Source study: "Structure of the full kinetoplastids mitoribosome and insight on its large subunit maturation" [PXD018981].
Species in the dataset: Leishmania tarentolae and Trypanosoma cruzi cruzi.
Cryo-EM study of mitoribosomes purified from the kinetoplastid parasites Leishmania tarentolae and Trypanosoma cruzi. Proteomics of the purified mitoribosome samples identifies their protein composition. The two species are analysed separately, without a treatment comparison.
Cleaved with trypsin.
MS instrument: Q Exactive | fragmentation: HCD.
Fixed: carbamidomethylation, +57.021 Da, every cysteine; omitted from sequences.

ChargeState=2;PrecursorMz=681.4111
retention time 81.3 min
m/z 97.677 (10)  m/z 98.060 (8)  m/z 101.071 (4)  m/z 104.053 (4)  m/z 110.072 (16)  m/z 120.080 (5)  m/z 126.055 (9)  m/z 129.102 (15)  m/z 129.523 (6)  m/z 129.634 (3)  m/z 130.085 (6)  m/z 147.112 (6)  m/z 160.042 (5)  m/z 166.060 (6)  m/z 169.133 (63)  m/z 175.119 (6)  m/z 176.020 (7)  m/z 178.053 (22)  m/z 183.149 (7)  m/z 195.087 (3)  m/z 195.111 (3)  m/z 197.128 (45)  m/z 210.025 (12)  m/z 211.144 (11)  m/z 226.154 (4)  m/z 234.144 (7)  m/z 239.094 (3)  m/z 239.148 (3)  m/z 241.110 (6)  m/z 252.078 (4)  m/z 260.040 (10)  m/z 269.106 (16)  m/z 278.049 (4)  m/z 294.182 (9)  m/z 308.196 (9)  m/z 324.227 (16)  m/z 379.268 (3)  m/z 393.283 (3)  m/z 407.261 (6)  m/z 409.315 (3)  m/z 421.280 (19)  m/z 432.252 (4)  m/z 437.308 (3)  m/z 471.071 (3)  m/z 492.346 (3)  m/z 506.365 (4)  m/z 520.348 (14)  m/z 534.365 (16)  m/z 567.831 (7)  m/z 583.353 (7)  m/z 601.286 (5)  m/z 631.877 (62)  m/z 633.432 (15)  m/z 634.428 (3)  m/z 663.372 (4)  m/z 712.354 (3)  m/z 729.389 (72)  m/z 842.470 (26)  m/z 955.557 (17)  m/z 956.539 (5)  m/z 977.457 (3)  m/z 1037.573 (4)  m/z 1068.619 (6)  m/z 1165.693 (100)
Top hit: VPPLLIPAEREK (0.99)
Formula: C63H108N16O17; Calculated mass: 1360.8078 Da; Mass error: -0.1 ppm; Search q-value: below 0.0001; Measured neutral mass: 1360.808 Da; Residues the ladder does not order: P7-E9, R10-E11
Ions assigned:
m/z 97.677 (10)(?)  m/z 98.060 (8)(?)  m/z 101.071 (4)(?)  m/z 104.053 (4)(?)  m/z 110.072 (16)(?)  m/z 120.080 (5)(?)  m/z 126.055 (9)(?)  m/z 129.102 (15)(y1-H2O)  m/z 129.523 (6)(?)  m/z 129.634 (3)(?)  m/z 130.085 (6)(y1-NH3)  m/z 147.112 (6)(y1)  m/z 160.042 (5)(?)  m/z 166.060 (6)(?)  m/z 169.133 (63)(a2)  m/z 175.119 (6)(?)  m/z 176.020 (7)(?)  m/z 178.053 (22)(?)  m/z 183.149 (7)(int PL-CO)  m/z 195.087 (3)(?)  m/z 195.111 (3)(int PP)  m/z 197.128 (45)(b2)  m/z 210.025 (12)(?)  m/z 211.144 (11)(int PL)  m/z 226.154 (4)(?)  m/z 234.144 (7)(?)  m/z 239.094 (3)(?)  m/z 239.148 (3)(?)  m/z 241.110 (6)(?)  m/z 252.078 (4)(?)  m/z 260.040 (10)(?)  m/z 269.106 (16)(?)  m/z 278.049 (4)(?)  m/z 294.182 (9)(b3)  m/z 308.196 (9)(int PPL)  m/z 324.227 (16)(int PLL)  m/z 379.268 (3)(a4)  m/z 393.283 (3)(?)  m/z 407.261 (6)(b4)  m/z 409.315 (3)(?)  m/z 421.280 (19)(int PPLL)  m/z 432.252 (4)(y3)  m/z 437.308 (3)(?)  m/z 471.071 (3)(?)  m/z 492.346 (3)(?)  m/z 506.365 (4)(?)  m/z 520.348 (14)(b5)  m/z 534.365 (16)(int PPLLI)  m/z 567.831 (7)(?)  m/z 583.353 (7)(y10^2)  m/z 601.286 (5)(?)  m/z 631.877 (62)(y11^2)  m/z 633.432 (15)(b6)  m/z 634.428 (3)(?)  m/z 663.372 (4)(?)  m/z 712.354 (3)(y6-NH3)  m/z 729.389 (72)(y6)  m/z 842.470 (26)(y7)  m/z 955.557 (17)(y8)  m/z 956.539 (5)(?)  m/z 977.457 (3)(?)  m/z 1037.573 (4)(?)  m/z 1068.619 (6)(?)  m/z 1165.693 (100)(y10)